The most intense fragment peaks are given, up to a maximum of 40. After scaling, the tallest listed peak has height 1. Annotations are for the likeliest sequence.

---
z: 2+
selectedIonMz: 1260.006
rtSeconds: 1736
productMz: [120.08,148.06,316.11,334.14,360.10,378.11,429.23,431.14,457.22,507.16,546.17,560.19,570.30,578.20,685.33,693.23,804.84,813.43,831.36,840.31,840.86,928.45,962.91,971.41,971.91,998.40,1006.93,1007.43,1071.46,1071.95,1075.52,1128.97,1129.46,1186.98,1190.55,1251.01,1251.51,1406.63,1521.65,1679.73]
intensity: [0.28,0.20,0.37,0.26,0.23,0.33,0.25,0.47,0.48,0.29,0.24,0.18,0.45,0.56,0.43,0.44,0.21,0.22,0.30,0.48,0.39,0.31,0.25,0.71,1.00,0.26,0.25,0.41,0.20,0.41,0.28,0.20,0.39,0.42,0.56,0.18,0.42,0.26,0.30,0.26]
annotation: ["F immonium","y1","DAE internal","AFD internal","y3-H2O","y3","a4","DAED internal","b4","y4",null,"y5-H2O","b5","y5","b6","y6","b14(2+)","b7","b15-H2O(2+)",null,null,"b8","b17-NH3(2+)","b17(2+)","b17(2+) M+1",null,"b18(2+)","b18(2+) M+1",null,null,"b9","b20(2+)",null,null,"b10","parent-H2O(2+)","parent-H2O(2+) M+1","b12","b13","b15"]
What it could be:
  FTAHLDKDFDSEDSAFDAEDDE (99%)
PTMs: none; Chemical formula: C107H147N25O46; Monoisotopic mass: 2517.9932 Da; Explained intensity: 80%; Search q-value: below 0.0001; Source protein: Translation initiation factor IF-3 (infC, B2UMJ5); Residues: 191-212; Organism: Akkermansia muciniphila; Observed mass: 2517.997 Da; Order not shown by the fragments: F1-H4, S11-E12

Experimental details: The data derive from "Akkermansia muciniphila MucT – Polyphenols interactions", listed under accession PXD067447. The sample under study is from Akkermansia muciniphila ATCC BAA-835. Digestion protease: trypsin. Recorded with HCD fragmentation (instrument: Orbitrap Exploris 480).